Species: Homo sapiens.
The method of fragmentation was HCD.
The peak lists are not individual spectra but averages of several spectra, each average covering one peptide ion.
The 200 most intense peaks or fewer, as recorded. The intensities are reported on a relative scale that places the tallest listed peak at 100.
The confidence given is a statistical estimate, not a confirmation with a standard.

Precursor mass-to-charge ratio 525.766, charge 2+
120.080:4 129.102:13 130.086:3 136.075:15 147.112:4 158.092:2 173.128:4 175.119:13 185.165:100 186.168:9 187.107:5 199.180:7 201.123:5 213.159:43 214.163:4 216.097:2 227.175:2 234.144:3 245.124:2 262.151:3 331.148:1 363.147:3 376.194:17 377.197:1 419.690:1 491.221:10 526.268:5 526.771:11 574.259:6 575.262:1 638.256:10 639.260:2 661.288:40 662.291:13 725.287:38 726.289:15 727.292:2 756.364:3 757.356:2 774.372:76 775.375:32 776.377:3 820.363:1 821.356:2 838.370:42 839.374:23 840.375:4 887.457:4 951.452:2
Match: VILSM(+15.99)DNSR, high, 99%
PTMs: oxidation on M5; Matched intensity: 88%; Cleavages seen: 8 of 8; Protein: Keratin, type II cytoskeletal 2 epidermal (KRT2, P35908); Taxon: Homo sapiens; Order not shown by the fragments: none
Marked peaks:
175.12 y1+
262.15 y2+
376.19 y3+
491.22 y4+
638.26 y5+
725.29 y6+
363.15 y6++
838.37 y7+
419.69 y7++
951.45 y8+
213.16 b2+
158.09 y1-NH3+
245.12 y2-NH3+
574.26 y5-CH4SO+
661.29 y6-CH4SO+
331.15 y6-CH4SO++
774.37 y7-CH4SO+
820.36 y7-H2O+
887.46 y8-CH4SO+
185.17 a2+
173.13 int. LS-CO
199.18 int. IL-CO
201.12 int. LS
227.18 int. IL
186.17 a2+ 13C
214.16 b2+ 13C
377.20 y3+ 13C
575.26 y5-CH4SO+ 13C
639.26 y5+ 13C
662.29 y6-CH4SO+ 13C
726.29 y6+ 13C
727.29 y6+ 13C2
775.38 y7-CH4SO+ 13C
776.38 y7-CH4SO+ 13C2
839.37 y7+ 13C
840.38 y7+ 13C2